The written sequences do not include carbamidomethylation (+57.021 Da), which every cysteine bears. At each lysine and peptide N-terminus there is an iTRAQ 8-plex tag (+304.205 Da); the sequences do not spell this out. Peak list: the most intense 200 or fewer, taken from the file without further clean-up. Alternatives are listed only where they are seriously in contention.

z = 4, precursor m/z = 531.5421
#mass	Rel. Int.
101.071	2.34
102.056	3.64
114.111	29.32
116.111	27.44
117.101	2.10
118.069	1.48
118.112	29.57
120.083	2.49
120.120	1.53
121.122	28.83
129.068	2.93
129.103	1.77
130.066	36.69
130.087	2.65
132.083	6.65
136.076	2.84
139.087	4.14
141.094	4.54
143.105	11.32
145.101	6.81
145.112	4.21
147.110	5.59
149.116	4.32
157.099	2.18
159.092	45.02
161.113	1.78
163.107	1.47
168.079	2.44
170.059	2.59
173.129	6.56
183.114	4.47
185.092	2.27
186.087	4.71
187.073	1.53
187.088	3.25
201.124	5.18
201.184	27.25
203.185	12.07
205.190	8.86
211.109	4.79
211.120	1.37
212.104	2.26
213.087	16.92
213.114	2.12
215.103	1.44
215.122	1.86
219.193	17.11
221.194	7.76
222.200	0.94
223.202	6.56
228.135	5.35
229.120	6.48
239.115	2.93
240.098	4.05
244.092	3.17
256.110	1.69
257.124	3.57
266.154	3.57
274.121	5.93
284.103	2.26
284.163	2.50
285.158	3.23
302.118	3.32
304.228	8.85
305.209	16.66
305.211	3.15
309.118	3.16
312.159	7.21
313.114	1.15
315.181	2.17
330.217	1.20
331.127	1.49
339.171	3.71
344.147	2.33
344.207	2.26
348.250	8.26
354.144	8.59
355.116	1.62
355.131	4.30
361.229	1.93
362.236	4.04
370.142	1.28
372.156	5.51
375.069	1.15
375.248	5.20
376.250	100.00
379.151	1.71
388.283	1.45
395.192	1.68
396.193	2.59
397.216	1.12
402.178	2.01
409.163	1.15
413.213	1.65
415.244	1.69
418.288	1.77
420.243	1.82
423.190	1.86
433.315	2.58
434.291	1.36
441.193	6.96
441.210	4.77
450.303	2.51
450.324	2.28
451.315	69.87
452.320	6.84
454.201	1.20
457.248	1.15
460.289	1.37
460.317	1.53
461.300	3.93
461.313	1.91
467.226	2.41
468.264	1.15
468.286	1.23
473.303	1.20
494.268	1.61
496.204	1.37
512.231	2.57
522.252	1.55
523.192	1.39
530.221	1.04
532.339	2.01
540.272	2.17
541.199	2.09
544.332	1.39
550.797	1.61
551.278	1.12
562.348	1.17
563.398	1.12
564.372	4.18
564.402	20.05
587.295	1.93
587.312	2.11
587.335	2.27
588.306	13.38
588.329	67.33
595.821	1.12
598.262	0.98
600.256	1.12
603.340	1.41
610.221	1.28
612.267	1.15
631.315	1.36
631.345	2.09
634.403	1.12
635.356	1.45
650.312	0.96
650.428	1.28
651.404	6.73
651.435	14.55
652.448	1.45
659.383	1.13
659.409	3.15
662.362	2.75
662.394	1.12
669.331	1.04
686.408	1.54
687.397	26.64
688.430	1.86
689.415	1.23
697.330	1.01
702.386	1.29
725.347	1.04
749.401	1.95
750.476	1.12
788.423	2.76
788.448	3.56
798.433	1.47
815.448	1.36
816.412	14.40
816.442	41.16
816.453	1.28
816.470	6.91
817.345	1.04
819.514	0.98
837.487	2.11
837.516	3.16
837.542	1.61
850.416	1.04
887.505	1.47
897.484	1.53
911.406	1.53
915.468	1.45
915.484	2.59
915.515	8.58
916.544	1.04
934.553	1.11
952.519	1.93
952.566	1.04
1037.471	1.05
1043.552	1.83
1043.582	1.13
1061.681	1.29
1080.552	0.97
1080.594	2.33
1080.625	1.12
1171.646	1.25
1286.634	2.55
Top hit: APDVEVQGADWSLK, probability 99%
Intensity explained: 56% | Cleavages seen: 11 of 13 | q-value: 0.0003 | Observed mass: 2122.139 Da | Order not shown by the fragments: G8-D10
Ions assigned: 376.250 (b1); 451.315 (y1); 588.329 (b3); 159.092 (immonium W); 816.442 (b5); 118.112 (reporter); 114.111 (reporter); 121.122 (reporter); 116.111 (reporter); 687.397 (b4); 564.402 (y2); 213.087 (internal PD); 651.435 (y3); 915.515 (b6); 348.250 (a1); 452.320 (y1 M+1); 173.129 (internal SL-CO); 229.120 (internal VE); 274.121 (internal WS); 228.135 (internal VQ); 201.124 (internal SL); 211.109 (internal VE-H2O); 186.087 (internal QG); 183.114 (internal SL-H2O); 102.056 (immonium E); 257.124 (internal QGA); 788.448 (a5); 285.158 (internal VQG); 244.092 (internal GAD); 837.516 (y4); 305.211 (whole tag); 101.071 (immonium Q); 1080.594 (y7); 344.147 (internal DVE); 185.092 (internal PD-CO); 256.110 (internal WS-H2O); 120.120 (reporter); 187.073 (internal AD); 798.433 (b5-H2O); 215.103 (internal DV); 434.291 (y1-NH3); 473.303 (b2); 468.264 (y5-NH3^2); 1043.582 (b7); 595.821 (y8-H2O^2); 634.403 (y3-NH3); 819.514 (y4-H2O)

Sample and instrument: Taxon: Felis catus. Sample details: time: 7 days post-infection. Enzyme used for proteolysis: trypsin. Instrument | TripleTOF 5600.